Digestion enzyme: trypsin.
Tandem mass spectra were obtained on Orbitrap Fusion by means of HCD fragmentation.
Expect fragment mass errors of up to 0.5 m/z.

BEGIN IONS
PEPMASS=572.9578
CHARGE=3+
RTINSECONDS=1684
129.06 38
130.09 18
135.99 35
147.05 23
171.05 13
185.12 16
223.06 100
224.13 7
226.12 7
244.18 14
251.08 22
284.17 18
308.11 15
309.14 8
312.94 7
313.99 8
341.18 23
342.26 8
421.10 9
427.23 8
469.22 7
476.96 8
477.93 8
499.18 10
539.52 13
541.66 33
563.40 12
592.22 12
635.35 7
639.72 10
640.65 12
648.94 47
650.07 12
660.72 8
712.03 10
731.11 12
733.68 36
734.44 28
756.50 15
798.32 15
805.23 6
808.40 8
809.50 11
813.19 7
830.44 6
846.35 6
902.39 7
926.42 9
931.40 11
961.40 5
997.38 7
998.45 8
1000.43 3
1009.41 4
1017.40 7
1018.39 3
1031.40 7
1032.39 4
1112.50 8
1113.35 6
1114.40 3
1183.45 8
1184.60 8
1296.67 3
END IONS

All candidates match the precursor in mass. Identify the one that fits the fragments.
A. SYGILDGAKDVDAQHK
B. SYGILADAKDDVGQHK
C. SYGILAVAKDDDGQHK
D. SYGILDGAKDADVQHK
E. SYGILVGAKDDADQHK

Which one? B, SYGILADAKDDVGQHK. Counting the matched b and y ions gives 10 for A, 17 for B, 13 for C, 11 for D and 10 for E.

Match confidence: 98%
Annotated peaks: {"147.05": "y1", "284.17": "y2", "469.22": "y4", "798.32": "y7", "926.42": "y8", "997.38": "y9", "499.18": "y9^2", "1112.50": "y10", "1183.45": "y11", "592.22": "y11^2", "1296.67": "y12", "648.94": "y12^2", "733.68": "y14^2", "251.08": "b2", "308.11": "b3", "421.10": "b4", "129.06": "y1-18", "902.39": "b9-17", "223.06": "a2", "135.99": "immonium Y", "1113.35": "y10 isotope"}